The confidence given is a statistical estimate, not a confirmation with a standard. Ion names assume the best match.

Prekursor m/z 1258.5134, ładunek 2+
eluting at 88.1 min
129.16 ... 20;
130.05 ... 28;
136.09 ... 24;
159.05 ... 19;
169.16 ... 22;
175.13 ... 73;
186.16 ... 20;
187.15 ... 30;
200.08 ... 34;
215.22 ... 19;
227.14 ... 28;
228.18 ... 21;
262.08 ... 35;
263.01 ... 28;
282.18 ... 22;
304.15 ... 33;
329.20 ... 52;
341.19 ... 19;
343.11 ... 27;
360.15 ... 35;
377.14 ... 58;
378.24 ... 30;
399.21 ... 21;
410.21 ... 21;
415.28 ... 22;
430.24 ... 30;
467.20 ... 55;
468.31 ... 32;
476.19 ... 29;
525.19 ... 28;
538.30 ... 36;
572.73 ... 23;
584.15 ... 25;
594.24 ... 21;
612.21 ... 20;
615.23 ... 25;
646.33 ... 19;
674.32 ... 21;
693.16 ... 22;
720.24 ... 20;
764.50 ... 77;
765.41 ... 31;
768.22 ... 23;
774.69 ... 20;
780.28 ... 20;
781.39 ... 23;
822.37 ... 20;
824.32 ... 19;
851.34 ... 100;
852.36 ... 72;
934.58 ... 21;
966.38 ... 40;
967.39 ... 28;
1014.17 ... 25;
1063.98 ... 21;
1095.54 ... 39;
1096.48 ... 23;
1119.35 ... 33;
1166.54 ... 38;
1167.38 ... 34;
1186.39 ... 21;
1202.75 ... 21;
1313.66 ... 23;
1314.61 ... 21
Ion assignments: 175.13 is y1, 304.15 is y2, 467.20 is y3, 538.30 is y4, 764.50 is y6, 851.34 is y7, 966.38 is y8, 1095.54 is y9, 1166.54 is y10, 1313.66 is y11, 215.22 is b2, 329.20 is b3, 476.19 is b4, 720.24 is b6-H2O, 1186.39 is b11-NH3, 187.15 is a2, 136.09 is imm Y, 765.41 is y6 M+1, 967.39 is y8 M+1, 1096.48 is y9 M+1, 1167.38 is y10 M+1, 1314.61 is y11 M+1
Peptide call: DVNM[+15.9949]DFSYGSAFAEDSPEAYER
Match confidence: firm, 99%
Modified residues: oxidation on M4; Theoretical neutral mass: 2515.0122 Da; Error: +0.0 ppm; Matched intensity: 44%; Species: Mycolicibacterium smegmatis; Observed mass: 2515.012 Da; Residues the ladder does not order: D1-V2, D5-A11, P17-E18

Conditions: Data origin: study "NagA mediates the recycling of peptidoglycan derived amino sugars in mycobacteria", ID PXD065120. Taxonomy: Mycolicibacterium smegmatis. The sample: material: whole cells; medium: Middlebrook 7H9; time: mid-exponential phase (OD600 0.8); genotype: nagA deletion mutant. Protease used: trypsin. Data acquired on Orbitrap Fusion. Fragment masses are of low resolution, good to about 0.5 m/z.